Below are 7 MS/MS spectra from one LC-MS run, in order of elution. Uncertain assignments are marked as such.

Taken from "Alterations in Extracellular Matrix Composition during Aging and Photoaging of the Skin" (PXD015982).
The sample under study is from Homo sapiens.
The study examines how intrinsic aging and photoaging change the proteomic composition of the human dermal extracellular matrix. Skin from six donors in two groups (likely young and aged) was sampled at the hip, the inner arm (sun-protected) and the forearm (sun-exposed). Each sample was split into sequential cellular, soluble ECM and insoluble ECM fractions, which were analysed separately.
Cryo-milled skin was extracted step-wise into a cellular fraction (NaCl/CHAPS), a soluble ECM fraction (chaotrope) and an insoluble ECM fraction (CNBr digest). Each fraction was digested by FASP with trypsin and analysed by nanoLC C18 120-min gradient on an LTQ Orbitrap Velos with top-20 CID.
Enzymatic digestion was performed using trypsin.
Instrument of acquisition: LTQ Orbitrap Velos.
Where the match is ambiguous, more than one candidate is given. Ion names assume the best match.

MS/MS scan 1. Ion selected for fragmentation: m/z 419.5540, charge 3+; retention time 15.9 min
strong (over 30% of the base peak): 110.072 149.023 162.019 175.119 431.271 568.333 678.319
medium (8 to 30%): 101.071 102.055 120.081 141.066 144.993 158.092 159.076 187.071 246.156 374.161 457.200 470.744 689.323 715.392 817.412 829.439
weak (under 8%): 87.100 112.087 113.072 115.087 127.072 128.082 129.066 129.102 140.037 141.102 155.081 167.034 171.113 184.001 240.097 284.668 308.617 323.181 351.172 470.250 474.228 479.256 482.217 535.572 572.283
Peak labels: {"imm(Q)": 101.07, "imm(E)": 102.06, "imm(H)": 110.07, "imm(R-NH3)": 112.09, "imm(F)": 120.08, "y1-NH3": 158.09, "b2": 171.11, "y1": 175.12, "y2": 246.16, "y4^2": 284.67, "y3": 431.27, "internal FHK(cam)": 470.25, "y7-NH3^2": 470.74, "y7^2": 479.26, "y4": 568.33, "y9^2": 572.28, "b6": 689.32, "y5": 715.39, "y6": 829.44}
Proposed sequence: LGEQNFHK(cam)AR (75%)
Neutral mass: 1255.640 Da

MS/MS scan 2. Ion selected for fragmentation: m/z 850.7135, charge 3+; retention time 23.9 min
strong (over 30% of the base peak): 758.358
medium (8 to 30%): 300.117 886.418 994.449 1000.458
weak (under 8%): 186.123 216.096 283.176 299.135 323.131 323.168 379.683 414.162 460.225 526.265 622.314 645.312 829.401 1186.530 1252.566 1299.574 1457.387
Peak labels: none
Proposed sequence: unidentified
Neutral mass: 2549.119 Da

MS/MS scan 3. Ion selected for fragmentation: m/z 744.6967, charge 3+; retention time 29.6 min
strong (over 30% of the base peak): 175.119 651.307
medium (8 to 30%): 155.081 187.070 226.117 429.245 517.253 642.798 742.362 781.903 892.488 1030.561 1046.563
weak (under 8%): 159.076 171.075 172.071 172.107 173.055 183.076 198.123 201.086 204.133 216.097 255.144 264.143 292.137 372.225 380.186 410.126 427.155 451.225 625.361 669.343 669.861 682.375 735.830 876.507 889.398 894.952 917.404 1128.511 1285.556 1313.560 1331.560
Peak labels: {"a2": 159.08, "b2": 187.07, "y2": 204.13, "internal PGA": 226.12, "internal PGH": 292.14, "y4": 372.23, "b5-H2O": 427.16, "y5": 429.25, "internal PGAPGA": 451.23, "y7": 625.36, "y15^2": 669.34, "y8": 682.38, "y18^2": 781.90, "y10": 892.49, "y12": 1046.56}
Proposed sequence: GENGSPGAPGAPGHPGPP(ox)GPVGPAGK (35%)
Neutral mass: 2231.068 Da

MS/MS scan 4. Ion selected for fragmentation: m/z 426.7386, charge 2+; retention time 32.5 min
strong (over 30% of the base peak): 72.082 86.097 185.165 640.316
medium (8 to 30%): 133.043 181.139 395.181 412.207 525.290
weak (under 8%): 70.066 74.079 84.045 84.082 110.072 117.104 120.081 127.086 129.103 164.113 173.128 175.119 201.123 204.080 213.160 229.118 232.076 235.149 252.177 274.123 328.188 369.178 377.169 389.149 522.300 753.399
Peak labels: {"imm(V)": 72.08, "imm(L/I)": 86.10, "y1-NH3": 164.11, "y1": 181.14, "a2": 185.17, "internal LD-CO": 201.12, "b2": 213.16, "internal LD": 229.12, "b3": 328.19, "y5": 525.29, "y6": 640.32, "y7": 753.40}
Proposed sequence: VLDGVMGR(+6) (95%)
From protein: Dynein regulatory complex protein 11 (IQCA1, Q86XH1)
Neutral mass: 851.463 Da

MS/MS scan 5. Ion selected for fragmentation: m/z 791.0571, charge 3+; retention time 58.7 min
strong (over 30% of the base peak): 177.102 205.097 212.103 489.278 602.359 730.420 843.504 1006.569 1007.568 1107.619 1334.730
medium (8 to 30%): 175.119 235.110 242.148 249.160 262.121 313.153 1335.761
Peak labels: {"y1": 175.12, "a2": 177.10, "b2": 205.10, "internal PN": 212.10, "internal LQ": 242.15, "internal PNT": 313.15, "y3": 489.28, "y4": 602.36, "y5": 730.42, "y6": 843.50, "y7": 1006.57, "y7 13C": 1007.57, "y8": 1107.62, "y10": 1334.73}
Proposed sequence: GFFDPNTEENLTYLQLK(cam)ER (70%)
Neutral mass: 2370.149 Da

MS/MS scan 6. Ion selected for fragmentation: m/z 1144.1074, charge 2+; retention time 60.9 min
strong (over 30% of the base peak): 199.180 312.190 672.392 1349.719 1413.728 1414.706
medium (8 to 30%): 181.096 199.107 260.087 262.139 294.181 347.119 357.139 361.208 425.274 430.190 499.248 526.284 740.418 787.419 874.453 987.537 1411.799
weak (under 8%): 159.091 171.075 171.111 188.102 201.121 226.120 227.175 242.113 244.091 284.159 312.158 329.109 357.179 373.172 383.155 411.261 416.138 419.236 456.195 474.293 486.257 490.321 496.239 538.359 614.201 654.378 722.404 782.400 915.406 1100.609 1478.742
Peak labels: {"internal PT-CO": 171.11, "internal PT-H2O": 181.10, "internal PT": 199.11, "a2": 199.18, "internal IS": 201.12, "b2": 227.18, "internal SGD": 260.09, "y2": 262.14, "internal PTL-H2O": 294.18, "internal PTL": 312.19, "internal SGDS": 347.12, "y3": 361.21, "internal ISGD": 373.17, "internal PTLV": 411.26, "internal PTLL": 425.27, "y4": 474.29, "b5": 486.26, "internal PTLVD": 526.28, "internal PTLLL": 538.36, "y6-H2O": 654.38, "y6": 672.39, "y7": 787.42, "y8": 874.45, "y9": 987.54, "y10": 1100.61, "y13": 1411.80, "b14": 1413.73}
Proposed sequence: LISGDSSSEPTLLLSDPTLVDK (90%)
From protein: Collagen alpha-1(XXVIII) chain (COL28A1, Q2UY09)
Neutral mass: 2286.200 Da

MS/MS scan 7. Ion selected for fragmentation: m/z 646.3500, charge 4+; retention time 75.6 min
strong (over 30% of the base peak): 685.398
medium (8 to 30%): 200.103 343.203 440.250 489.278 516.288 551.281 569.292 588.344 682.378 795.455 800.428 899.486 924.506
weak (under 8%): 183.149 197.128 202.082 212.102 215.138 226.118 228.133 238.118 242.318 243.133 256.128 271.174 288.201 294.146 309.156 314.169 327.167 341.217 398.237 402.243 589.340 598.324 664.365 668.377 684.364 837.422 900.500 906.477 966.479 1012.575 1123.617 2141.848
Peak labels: {"internal PV": 197.13, "internal AQ": 200.10, "internal SN": 202.08, "internal LE-CO": 215.14, "a3": 228.13, "b3-H2O": 238.12, "internal LE": 243.13, "b3": 256.13, "y2-NH3": 271.17, "y2": 288.20, "b4-H2O": 309.16, "internal ALE": 314.17, "b4": 327.17, "y6^2": 343.20, "y3": 402.24, "b5": 440.25, "y4": 489.28, "b6-H2O": 551.28, "b6": 569.29, "y5": 588.34, "b7-H2O": 664.37, "y6-NH3": 668.38, "b7": 682.38, "y6": 685.40, "b8": 795.46, "y7": 800.43, "y8": 899.49, "b9-H2O": 906.48, "b9": 924.51, "y9": 1012.58, "b11": 1123.62}
Proposed sequence: PGTALELLEAQAATGFIVDPVSNLR (99%)
From protein: Desmoplakin (DSP, P15924)
Neutral mass: 2581.371 Da